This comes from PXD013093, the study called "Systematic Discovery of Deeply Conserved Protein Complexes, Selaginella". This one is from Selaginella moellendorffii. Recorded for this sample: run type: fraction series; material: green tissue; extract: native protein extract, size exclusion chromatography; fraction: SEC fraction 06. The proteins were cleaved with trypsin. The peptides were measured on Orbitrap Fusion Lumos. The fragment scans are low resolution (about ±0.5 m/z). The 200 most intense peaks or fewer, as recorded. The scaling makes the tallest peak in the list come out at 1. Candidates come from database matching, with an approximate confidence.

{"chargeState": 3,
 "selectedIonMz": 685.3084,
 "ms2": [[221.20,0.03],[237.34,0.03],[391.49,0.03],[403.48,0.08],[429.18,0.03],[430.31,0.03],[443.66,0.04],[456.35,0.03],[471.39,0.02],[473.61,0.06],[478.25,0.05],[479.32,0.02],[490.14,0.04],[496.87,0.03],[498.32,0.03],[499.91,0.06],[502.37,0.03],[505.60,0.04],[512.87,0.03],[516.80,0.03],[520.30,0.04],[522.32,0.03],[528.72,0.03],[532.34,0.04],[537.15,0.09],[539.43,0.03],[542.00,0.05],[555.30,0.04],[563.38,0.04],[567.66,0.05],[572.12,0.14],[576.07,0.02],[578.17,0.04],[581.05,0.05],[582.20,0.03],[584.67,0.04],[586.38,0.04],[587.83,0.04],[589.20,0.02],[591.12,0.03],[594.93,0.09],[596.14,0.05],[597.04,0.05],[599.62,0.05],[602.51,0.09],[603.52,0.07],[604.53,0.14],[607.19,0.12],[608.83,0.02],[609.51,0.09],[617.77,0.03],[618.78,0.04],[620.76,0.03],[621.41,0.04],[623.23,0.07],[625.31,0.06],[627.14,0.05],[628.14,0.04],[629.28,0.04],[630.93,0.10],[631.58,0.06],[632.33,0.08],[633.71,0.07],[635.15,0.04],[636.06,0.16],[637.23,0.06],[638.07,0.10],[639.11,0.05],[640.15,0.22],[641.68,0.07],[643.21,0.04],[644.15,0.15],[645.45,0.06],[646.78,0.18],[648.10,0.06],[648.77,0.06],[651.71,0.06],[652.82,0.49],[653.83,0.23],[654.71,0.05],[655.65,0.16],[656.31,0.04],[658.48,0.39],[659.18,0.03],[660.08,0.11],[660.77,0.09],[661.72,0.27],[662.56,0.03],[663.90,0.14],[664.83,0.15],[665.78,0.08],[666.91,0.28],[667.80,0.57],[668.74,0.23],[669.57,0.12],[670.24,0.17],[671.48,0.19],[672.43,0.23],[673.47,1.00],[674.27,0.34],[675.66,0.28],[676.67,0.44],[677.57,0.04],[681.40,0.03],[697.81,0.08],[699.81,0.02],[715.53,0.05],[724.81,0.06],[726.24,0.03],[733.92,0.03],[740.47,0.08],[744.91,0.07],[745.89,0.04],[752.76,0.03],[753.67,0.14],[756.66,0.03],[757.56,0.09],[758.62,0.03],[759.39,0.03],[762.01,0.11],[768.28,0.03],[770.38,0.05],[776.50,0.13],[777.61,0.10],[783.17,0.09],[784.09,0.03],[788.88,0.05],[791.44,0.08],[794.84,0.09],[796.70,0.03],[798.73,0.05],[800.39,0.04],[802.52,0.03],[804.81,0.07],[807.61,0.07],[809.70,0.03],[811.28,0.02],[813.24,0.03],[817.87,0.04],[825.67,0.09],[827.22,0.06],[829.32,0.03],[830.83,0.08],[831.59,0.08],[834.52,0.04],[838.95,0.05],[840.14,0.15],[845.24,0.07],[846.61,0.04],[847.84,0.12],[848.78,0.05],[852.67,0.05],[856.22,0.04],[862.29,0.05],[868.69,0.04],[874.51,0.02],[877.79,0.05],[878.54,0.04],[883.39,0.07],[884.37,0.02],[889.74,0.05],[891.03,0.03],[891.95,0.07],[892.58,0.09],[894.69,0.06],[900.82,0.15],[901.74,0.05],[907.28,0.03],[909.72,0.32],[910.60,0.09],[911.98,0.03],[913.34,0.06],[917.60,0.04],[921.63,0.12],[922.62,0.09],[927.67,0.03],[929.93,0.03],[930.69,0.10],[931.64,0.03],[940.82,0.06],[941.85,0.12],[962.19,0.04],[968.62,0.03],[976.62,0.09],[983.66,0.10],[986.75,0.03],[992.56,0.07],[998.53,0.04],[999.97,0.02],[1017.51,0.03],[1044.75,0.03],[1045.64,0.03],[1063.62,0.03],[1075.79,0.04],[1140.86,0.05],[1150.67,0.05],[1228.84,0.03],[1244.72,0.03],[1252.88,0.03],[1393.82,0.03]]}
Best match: VHEISHNSSSEADEELDR - firm
Modified residues: none | Molecular formula: C82H128N26O36 | Calculated monoisotopic mass: 2052.8985 Da | Intensity explained: 10% | Backbone bonds with an ion: 6 of 17 | Measured neutral mass: 2052.903 Da
Peak labels: y12++ = 676.67, y16++ = 909.72, b12++ = 640.15, b11++ = 604.53, y6 = 776.50, b14++ = 762.01, b12-H2O++ = 630.93, y8 = 976.62